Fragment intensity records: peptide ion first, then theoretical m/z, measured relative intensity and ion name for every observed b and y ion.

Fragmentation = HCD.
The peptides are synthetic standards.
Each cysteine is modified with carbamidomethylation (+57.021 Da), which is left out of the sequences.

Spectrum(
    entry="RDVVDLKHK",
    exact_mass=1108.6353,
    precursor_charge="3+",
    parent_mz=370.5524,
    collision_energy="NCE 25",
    masses=[147.113, 263.179, 272.135, 284.172, 320.692, 371.204, 412.267, 470.272, 482.272, 525.351, 585.299, 640.378, 698.383, 826.478],
    heights=[7, 73, 16, 19, 4, 70, 12, 13, 4, 7, 100, 19, 5, 11],
    assignment=["y1", "y4++", "b2", "y2", "y5++", "b3", "y3", "b4", "b8++", "y4", "b5", "y5", "b6", "b7"]
)

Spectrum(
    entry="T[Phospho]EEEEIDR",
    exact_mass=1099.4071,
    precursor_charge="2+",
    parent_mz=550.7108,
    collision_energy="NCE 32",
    masses=[175.119, 290.146, 403.230, 532.273, 661.315, 790.358, 919.400],
    heights=[28, 17, 27, 33, 100, 66, 44],
    assignment=["y1", "y2", "y3", "y4", "y5", "y6", "y7"]
)

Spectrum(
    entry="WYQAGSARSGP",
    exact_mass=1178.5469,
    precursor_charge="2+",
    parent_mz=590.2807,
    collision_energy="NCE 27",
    masses=[116.071, 173.092, 260.124, 316.162, 350.150, 415.709, 416.225, 478.208, 487.262, 497.241, 504.238, 549.246, 574.294, 606.267, 631.316, 702.353, 830.411, 920.437, 993.475, 1007.469, 1064.491],
    heights=[8, 5, 3, 2, 41, 16, 12, 28, 13, 7, 1, 10, 14, 2, 70, 96, 100, 4, 23, 1, 3],
    assignment=["y1", "y2", "y3", "y7++", "b2", "y9++", "y4", "b3", "y5", "y10++", "b9++", "b4", "y6", "b5", "y7", "y8", "y9", "b8", "y10", "b9", "b10"]
)

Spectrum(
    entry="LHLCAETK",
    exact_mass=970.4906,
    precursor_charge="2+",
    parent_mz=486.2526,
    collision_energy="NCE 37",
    masses=[147.113, 248.160, 251.150, 364.234, 377.203, 429.711, 448.240, 524.265, 595.302, 608.271, 721.355, 724.345, 858.414],
    heights=[20, 44, 100, 18, 6, 37, 14, 4, 4, 26, 41, 3, 4],
    assignment=["y1", "y2", "b2", "b3", "y3", "y7++", "y4", "b4", "b5", "y5", "y6", "b6", "y7"]
)

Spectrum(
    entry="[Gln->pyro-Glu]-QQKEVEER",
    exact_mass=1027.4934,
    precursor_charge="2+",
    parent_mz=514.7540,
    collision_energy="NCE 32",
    masses=[175.119, 240.098, 304.162, 368.193, 395.209, 433.204, 459.238, 497.235, 532.273, 596.304, 661.315, 725.346, 789.410, 854.389],
    heights=[27, 17, 62, 10, 47, 58, 1, 49, 100, 16, 93, 6, 24, 2],
    assignment=["y1", "b2", "y2", "b3", "y6++", "y3", "y7++", "b4", "y4", "b5", "y5", "b6", "y6", "b7"]
)